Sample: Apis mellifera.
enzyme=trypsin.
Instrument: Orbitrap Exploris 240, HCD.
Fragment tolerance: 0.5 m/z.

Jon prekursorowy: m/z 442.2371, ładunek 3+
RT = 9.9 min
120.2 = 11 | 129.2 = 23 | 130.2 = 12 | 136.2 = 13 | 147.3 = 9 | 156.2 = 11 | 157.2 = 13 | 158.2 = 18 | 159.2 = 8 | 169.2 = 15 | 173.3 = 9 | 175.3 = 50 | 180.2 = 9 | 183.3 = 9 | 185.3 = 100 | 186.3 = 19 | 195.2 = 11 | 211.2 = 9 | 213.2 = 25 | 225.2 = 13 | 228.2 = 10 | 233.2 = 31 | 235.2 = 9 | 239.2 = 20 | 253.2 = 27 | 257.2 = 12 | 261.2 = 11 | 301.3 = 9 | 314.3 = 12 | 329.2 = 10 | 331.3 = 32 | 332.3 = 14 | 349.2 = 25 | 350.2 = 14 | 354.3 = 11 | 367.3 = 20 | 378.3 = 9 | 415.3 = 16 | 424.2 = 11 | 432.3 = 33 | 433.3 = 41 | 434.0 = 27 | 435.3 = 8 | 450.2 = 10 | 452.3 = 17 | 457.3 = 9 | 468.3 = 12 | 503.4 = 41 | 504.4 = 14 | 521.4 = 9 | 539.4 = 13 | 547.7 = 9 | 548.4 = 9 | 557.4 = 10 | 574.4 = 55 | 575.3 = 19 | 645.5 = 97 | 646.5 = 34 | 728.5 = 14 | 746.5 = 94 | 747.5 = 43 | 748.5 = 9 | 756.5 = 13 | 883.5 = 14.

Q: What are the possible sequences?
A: VLNDHTAAATGVR (prob. 99%)

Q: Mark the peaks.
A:
- 175.3: y1 +R
- 331.3: y3 +GV
- 432.3: y4 +T
- 503.4: y5 +A
- 574.4: y6 +A
- 645.5: y7 +A
- 746.5: y8 +T
- 883.5: y9 +H
- 213.2: b2 +VL
- 157.2: y1-H2O
- 158.2: y1-NH3
- 415.3: y4-NH3
- 195.2: b2-H2O
- 185.3: a2
- 504.4: y5 iso1
- 575.3: y6 iso1
- 646.5: y7 iso1
- 747.5: y8 iso1

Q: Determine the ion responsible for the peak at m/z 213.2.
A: It is b2 at m/z 213.2: the first 2 residues (VL), charge 1+.

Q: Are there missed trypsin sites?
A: No missed cleavages.

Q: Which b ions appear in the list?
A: b2.

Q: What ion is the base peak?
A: The peak at m/z 185.3 belongs to a2, i.e. the first 2 residues (VL), charge 1+, minus CO.